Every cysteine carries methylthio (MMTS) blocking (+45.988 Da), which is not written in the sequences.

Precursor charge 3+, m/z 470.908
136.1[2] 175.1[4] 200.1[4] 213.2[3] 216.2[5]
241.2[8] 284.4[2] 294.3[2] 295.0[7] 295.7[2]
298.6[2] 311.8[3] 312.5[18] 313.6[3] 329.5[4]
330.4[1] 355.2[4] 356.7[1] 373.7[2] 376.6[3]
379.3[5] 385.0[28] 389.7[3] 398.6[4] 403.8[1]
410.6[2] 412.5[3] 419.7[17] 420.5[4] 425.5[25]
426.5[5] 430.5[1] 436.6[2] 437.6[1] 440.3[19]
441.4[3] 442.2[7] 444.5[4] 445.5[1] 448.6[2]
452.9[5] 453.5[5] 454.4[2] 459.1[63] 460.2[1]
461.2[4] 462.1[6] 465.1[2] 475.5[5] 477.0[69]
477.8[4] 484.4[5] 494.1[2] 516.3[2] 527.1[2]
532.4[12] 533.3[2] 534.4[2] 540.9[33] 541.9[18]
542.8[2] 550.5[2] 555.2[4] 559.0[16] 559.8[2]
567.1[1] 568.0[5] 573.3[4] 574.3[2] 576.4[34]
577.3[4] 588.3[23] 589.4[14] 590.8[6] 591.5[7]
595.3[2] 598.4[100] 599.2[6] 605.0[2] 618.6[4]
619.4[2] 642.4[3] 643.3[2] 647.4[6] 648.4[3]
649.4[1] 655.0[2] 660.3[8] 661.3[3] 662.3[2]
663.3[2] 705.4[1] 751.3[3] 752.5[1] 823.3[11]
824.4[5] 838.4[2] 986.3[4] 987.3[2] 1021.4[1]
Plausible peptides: {"SKLDESYYLHR": 0.90}
Elemental formula: C63H95N17O20
Calculated monoisotopic mass: 1409.6939 Da
Matched intensity: 26%
Backbone bonds with an ion: 6 of 10
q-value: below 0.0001
Taxon: Bemisia tabaci
Measured neutral mass: 1409.702 Da
Matched peaks: Imm-Y 136.1, y1 175.1, b2 216.2, y6(2+) 419.7, y7(2+) 484.4, b5 573.3, y4 588.3, y9(2+) 598.4, b6-H2O 642.4, b6 660.3, b6 isotope 661.3, y5 751.3, y5 isotope 752.5, b7 823.3, b7 isotope 824.4, y6 838.4

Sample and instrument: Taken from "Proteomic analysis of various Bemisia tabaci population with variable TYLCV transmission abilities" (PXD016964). The sample was prepared from Bemisia tabaci. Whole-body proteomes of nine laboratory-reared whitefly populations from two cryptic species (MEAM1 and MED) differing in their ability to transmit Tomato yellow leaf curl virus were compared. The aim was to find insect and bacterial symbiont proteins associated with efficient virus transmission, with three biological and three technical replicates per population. Conditions of this sample: material: whole adult insects; medium: cotton seedlings. Protease for the digest: trypsin. Data were collected on LTQ Orbitrap Velos. Fragment masses are of low resolution, good to about 0.5 m/z.